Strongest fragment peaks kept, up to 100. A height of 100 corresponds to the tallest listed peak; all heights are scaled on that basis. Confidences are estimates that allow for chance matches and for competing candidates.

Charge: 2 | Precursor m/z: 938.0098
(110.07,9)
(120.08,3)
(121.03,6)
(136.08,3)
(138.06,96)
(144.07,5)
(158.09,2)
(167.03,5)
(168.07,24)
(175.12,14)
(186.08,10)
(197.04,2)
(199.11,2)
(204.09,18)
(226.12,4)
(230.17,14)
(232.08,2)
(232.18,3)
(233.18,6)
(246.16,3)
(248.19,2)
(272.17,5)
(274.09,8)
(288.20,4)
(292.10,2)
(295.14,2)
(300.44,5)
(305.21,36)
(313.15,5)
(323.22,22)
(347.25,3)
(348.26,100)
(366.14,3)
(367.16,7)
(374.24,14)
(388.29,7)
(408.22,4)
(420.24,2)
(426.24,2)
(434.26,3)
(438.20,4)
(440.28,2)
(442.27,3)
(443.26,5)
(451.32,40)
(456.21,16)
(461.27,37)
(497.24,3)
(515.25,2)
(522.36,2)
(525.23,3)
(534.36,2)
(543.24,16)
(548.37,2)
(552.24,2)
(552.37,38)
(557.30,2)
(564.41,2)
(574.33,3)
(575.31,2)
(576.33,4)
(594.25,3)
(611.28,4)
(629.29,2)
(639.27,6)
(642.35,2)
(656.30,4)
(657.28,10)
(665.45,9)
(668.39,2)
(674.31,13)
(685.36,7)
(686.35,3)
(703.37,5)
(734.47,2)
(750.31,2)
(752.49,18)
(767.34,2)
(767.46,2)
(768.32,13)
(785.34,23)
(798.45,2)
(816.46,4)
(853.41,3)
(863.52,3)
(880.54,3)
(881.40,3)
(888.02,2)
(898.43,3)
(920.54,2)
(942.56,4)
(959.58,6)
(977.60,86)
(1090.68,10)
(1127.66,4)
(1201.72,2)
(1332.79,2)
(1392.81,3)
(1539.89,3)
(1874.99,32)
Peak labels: 451.32: y1+, 552.37: y2+, 665.45: y3+, 752.49: y4+, 880.54: y5+, 977.60: y6+, 1090.68: y7+, 1332.79: y9+, 456.21: b1+, 543.24: b2+, 657.28: b3+, 785.34: b4+, 898.43: b5+, 534.36: y2-H2O+, 734.47: y4-H2O+, 863.52: y5-NH3+, 959.58: y6-H2O+, 1201.72: y8-NH3+, 525.23: b2-H2O+, 639.27: b3-H2O+, 767.34: b4-H2O+, 768.32: b4-NH3+, 881.40: b5-NH3+, 515.25: a2+, 629.29: a3+, 295.14: internal PQS-H2O, 313.15: internal PQS, 426.24: internal LPQS, 305.21: whole tag
Candidates, best first: {"(tmtpro)-C(triox)SNQLPQSITK(tmtpro)": "90%"}
Elemental formula: C66[13C]14H137N17[15N]4O27S; Error: -0.8 ppm; Matched intensity: 38%; Bond coverage: 10 of 10; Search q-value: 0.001; Stretches of unproven order: none

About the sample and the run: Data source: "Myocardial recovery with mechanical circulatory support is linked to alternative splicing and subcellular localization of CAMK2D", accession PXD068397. Species: Homo sapiens. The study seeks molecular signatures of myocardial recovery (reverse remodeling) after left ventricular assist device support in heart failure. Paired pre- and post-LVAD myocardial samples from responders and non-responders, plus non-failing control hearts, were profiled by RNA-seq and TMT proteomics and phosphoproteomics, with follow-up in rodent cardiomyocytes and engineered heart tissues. enzyme=trypsin. Analysis was carried out on Q Exactive HF-X. Multiply charged fragments may be listed at their singly charged m/z, since the data were charge-deconvoluted.